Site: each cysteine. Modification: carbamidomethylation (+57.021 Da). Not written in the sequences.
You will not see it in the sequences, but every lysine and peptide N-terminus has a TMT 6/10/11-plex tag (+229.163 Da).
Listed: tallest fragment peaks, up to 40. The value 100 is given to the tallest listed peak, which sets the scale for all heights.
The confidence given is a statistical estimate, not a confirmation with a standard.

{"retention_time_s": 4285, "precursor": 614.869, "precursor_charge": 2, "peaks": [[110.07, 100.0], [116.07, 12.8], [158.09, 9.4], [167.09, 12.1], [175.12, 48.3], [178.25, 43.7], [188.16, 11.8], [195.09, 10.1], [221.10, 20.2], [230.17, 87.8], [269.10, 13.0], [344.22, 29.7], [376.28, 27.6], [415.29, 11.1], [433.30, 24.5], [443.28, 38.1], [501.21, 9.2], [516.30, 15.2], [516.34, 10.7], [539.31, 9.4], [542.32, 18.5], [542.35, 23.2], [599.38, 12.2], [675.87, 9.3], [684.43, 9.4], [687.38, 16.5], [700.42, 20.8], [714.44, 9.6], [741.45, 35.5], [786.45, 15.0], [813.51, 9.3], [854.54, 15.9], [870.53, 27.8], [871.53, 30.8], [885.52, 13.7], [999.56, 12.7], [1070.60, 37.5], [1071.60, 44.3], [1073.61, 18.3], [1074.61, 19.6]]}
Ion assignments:
m/z 175.12: y1 +R
m/z 687.38: y7
m/z 786.45: y8 +V
m/z 885.52: y9 +V
m/z 344.22: b1 +N
m/z 443.28: b2 +V
m/z 542.35: b3 +V
m/z 684.43: b5 +AA
m/z 741.45: b6 +G
m/z 854.54: b7 +L
m/z 158.09: y1-17
m/z 415.29: a2
m/z 230.17: cleaved tag
Putative peptide: NVVAAGLAER
Match probability: 0.99
Chemical formula: C50[13C]4H94N15[15N]O16; Monoisotopic mass: 1227.7138 Da; Matched intensity: 37%; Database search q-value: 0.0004; Measured neutral mass: 1227.723 Da; Order not fixed by the main ion series: A8-E9

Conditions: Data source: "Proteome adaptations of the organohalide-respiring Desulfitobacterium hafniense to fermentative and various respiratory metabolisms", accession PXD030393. The biological material was derived from Desulfitobacterium hafniense DCB-2. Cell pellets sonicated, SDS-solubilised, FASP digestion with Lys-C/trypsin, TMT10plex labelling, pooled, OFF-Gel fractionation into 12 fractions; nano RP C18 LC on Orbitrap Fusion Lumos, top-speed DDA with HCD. Experimental condition: strain: DCB-2; material: cells; extract: OFF-Gel peptide fraction; fraction: 09. The protein sample was treated with trypsin for digestion. Setup: Orbitrap Fusion Lumos, HCD.